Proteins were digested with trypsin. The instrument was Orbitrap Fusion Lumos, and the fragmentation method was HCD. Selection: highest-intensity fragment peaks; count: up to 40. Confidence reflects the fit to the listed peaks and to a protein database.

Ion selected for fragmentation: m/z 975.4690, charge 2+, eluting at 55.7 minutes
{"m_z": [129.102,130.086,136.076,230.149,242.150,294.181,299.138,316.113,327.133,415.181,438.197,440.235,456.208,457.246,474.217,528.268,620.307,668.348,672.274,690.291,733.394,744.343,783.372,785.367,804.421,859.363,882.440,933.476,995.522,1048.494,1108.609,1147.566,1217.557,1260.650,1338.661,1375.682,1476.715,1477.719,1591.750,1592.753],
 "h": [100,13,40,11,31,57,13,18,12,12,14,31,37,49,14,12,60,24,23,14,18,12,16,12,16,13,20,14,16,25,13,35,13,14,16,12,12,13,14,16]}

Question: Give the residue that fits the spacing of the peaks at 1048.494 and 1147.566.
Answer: The two peaks differ by 99.072; this matches valine (V), residue mass 99.068.

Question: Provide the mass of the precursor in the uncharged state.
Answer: A neutral mass of 1948.923 Da follows from (m/z − 1.00728) × 2.

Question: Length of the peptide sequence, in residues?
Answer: It contains 16 residues.

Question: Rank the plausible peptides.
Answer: ETKDTDIVDEAIYYFK
Match probability: 0.99

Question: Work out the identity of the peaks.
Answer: y1-H2O = 129.102 | y4 = 620.307 | y2 = 294.181 | y3 = 457.246 | Y immonium = 136.076 | b4-H2O = 456.208 | y9 = 1147.566 | y8 = 1048.494 | b6-H2O = 672.274 | int DEA = 316.113 | y5 = 733.394 | y6 = 804.421 | y13 M+1 = 1592.753 | b4 = 474.217 | y10 = 1260.650 | y13 = 1591.750 | b6 = 690.291 | y7 = 933.476 | y1-NH3 = 130.086 | y12 M+1 = 1477.719 | b11 = 1217.557 | int YY-CO = 299.138 | int YY = 327.133 | b7-H2O = 785.367 | y12 = 1476.715 | int VDEA = 415.181 | y11 = 1375.682 | int TK = 230.149

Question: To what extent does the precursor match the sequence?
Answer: Compared with the calculated m/z (975.4726), the error amounts to -3.7 ppm.

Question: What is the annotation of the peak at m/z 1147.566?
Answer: The peak at m/z 1147.566 is the ion y9, which here means the last 9 residues (VDEAIYYFK), charge 1+.

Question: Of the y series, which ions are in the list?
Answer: y2, y3, y4, y5, y6, y7, y8, y9, y10, y11, y12 and y13.